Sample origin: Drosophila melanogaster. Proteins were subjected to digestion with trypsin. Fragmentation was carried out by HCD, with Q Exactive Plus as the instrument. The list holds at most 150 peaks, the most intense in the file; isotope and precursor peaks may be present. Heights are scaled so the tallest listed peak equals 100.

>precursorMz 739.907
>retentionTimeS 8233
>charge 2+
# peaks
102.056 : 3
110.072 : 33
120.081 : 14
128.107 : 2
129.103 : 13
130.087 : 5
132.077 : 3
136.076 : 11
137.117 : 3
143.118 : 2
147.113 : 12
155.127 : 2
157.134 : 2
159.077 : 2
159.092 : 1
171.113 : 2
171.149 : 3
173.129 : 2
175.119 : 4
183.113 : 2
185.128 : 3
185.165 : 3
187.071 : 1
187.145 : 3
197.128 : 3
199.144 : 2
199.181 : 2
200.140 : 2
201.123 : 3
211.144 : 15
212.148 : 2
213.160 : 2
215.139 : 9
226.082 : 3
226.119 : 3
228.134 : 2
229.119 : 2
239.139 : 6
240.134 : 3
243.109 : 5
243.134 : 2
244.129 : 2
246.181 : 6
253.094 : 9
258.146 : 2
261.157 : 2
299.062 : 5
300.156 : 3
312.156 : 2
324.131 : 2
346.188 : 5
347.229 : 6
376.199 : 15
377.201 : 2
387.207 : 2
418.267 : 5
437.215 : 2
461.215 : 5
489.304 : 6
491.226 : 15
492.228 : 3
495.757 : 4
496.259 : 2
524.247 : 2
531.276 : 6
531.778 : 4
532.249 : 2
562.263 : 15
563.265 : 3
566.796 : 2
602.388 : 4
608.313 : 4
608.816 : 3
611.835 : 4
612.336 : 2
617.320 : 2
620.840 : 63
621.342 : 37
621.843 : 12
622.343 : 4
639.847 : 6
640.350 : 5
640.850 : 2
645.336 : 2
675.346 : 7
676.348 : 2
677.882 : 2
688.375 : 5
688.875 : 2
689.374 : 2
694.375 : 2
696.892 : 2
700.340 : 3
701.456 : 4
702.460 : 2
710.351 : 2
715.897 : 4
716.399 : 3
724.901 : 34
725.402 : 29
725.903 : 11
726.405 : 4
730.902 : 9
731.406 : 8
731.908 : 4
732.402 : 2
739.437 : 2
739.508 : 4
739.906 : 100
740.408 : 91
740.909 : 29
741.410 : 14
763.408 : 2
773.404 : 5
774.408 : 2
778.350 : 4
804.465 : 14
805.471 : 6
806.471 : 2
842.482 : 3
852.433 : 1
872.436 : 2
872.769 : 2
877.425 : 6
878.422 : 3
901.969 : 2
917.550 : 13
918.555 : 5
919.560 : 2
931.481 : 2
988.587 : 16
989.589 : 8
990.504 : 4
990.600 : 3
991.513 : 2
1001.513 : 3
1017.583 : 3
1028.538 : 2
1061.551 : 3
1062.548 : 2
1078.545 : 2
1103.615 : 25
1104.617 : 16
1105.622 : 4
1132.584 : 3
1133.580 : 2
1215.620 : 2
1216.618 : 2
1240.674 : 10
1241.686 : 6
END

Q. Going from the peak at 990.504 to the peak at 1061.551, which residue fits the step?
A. The peaks are 71.047 apart, matching alanine (A) with residue mass 71.037.

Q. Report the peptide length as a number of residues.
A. 13 residues long.

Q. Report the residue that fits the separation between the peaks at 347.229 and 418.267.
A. Measured gap 71.038 versus residue mass 71.037: a match to alanine (A).

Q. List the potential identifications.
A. LHDALC(+125.05)VLAATVK
Posterior probability: 98%
Also possible: nothing close

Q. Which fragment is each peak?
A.
ion	m/z
imm(H)	110.072
y1-H2O+	129.103
y1-NH3+	130.087
y1+	147.113
AAT-H2O internal	226.119
AAT internal	244.129
y2+	246.181
DAL internal	300.156
HDA internal	324.131
y3+	347.229
y4+	418.267
b4+	437.215
y5+	489.304
b8++	495.757
b8++ M+1	496.259
b9++	531.276
b9++ M+1	531.778
b10++	566.796
y6+	602.388
b11-H2O++	608.313
b11-H2O++ M+1	608.816
b11++	617.320
y7+	701.456
y7+ M+1	702.460
p-H2O++	730.902
p-H2O++ M+1	731.406
p-H2O++ M+2	731.908
p++	739.906
p++ M+1	740.408
p++ M+2	740.909
p++ M+3	741.410
b6+	778.350
b7+	877.425
b7+ M+1	878.422
b8+	990.504
b8+ M+1	991.513
b9+	1061.551
b9+ M+1	1062.548
b10+	1132.584
b10+ M+1	1133.580
b11-H2O+	1215.620
b11-H2O+ M+1	1216.618

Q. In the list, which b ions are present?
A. b4, b6, b7, b8, b9, b10 and b11.

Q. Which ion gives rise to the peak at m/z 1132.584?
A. The ion observed at m/z 1132.584 is b10+. It represents the first 10 residues (LHDALCVLAA), charge 1+.